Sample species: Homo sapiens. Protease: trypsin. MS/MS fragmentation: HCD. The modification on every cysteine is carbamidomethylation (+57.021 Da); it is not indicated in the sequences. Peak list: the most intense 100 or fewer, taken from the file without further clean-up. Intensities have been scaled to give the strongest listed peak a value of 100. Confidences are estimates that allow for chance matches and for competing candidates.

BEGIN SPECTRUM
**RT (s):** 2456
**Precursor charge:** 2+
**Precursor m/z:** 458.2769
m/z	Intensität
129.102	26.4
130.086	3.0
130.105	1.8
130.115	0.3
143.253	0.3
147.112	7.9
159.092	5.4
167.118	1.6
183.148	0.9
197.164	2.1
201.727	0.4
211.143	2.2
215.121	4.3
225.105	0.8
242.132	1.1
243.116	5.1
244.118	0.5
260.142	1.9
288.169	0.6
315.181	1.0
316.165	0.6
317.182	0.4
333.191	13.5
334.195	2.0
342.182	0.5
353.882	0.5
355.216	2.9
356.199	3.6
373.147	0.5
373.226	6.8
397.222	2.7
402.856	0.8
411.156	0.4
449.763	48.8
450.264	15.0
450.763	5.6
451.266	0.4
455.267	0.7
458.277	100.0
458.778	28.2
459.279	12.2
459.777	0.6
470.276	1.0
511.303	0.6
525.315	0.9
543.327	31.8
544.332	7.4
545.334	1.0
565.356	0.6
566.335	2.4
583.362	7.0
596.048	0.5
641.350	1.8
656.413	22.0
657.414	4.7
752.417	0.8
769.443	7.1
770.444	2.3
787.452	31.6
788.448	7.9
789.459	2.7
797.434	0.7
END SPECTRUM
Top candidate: KMIPIWK (99%)
Mods: none | Chemical formula: C45H74N10O8S | Precursor mass error: -2.1 ppm | Matched intensity: 96% | Cleavages seen: 6 of 6 | Source protein: Protein N-terminal glutamine amidohydrolase (NTAQ1, Q96HA8) | Residues: 60-66 | Measured neutral mass: 914.539 Da
What each peak is: 129.102 [y1-18], 130.086 [y1-17], 130.105 [y1-18 isotope], 147.112 [y1], 159.092 [imm. W], 183.148 [int IP-28], 211.143 [int IP], 242.132 [b2-18], 243.116 [b2-17], 244.118 [b2-17 isotope], 260.142 [b2], 315.181 [y2-18], 316.165 [y2-17], 333.191 [y2], 334.195 [y2 isotope], 342.182 [int MIP], 355.216 [b3-18], 356.199 [b3-17], 373.226 [b3], 397.222 [int PIW], 449.763 [p-17^2], 450.264 [p-17^2 isotope], 450.763 [p-17^2 2nd isotope], 451.266 [p-17^2 3rd isotope], 455.267 [int MIPI], 458.277 [p^2], 458.778 [p^2 isotope], 459.279 [p^2 2nd isotope], 459.777 [p^2 3rd isotope], 470.276 [b4], 525.315 [y4-18], 543.327 [y4], 544.332 [y4 isotope], 545.334 [y4 2nd isotope], 565.356 [b5-18], 566.335 [b5-17], 583.362 [b5], 656.413 [y5], 657.414 [y5 isotope], 752.417 [b6-17], 769.443 [b6], 770.444 [b6 isotope], 787.452 [y6], 788.448 [y6 isotope], 789.459 [y6 2nd isotope]